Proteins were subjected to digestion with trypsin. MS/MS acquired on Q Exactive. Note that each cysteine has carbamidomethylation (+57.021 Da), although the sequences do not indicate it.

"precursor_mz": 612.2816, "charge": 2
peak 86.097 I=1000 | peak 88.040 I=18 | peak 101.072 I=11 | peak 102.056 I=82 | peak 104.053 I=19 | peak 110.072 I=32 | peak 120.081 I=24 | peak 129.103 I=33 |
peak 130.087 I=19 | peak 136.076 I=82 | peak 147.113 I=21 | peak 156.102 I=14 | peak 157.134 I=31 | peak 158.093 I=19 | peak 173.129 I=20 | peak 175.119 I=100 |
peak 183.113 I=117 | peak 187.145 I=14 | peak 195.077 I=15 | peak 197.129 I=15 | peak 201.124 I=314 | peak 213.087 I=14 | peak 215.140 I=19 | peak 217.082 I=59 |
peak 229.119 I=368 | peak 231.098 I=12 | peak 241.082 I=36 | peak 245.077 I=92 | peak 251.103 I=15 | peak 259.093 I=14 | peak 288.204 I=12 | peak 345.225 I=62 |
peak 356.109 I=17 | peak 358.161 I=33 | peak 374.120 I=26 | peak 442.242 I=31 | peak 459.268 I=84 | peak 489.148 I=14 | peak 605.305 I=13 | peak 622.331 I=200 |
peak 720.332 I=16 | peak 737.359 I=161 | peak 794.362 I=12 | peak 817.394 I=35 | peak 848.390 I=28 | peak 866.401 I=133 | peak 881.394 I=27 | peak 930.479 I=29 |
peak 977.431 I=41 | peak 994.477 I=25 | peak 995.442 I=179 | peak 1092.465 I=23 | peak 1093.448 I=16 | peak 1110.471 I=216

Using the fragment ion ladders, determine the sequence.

Precursor neutral mass is 1222.549 Da (m/z 612.2816, charge state 2+).

The y series is read from the C-terminus and starts from water plus a proton (19.018):
y1 175.119: +156.101 = R
y2 288.204: +113.085 = L/I
y3 345.225: +57.021 = G
y4 459.268: +114.043 = N
y5 622.331: +163.063 = Y
y6 737.359: +115.028 = D
y7 866.401: +129.042 = E
y8 995.442: +129.041 = E
y9 1110.471: +115.029 = D
Intact peptide (MH+) less the final y ion: 113.08 = L/I

b series, reading in from the N-terminus, initial value a proton (1.007):
b2 229.119: +228.112 = a gap that may be D + L/I, or E + V, or M + P (this step gives no order)
b3 358.161: +129.042 = E

The spectrum matches IDEEDYNGLR, whose calculated mass is 1222.547 Da. The mass differences alone cannot distinguish L from I.

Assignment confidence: 99%
Annotated peaks: 175.119 (y1), 288.204 (y2), 345.225 (y3), 459.268 (y4), 622.331 (y5), 737.359 (y6), 866.401 (y7), 995.442 (y8), 1110.471 (y9), 229.119 (b2), 358.161 (b3), 158.093 (y1-NH3), 442.242 (y4-NH3), 605.305 (y5-NH3), 720.332 (y6-NH3), 848.390 (y7-H2O), 977.431 (y8-H2O), 1092.465 (y9-H2O), 1093.448 (y9-NH3), 201.124 (a2), 217.082 (int DE-CO), 231.098 (int EE-CO), 241.082 (int EE-H2O), 245.077 (int DE), 259.093 (int EE), 356.109 (int DEE-H2O), 374.120 (int DEE), 489.148 (int DEED), 86.097 (imm(L/I)), 88.040 (imm(D)), 102.056 (imm(E)), 136.076 (imm(Y))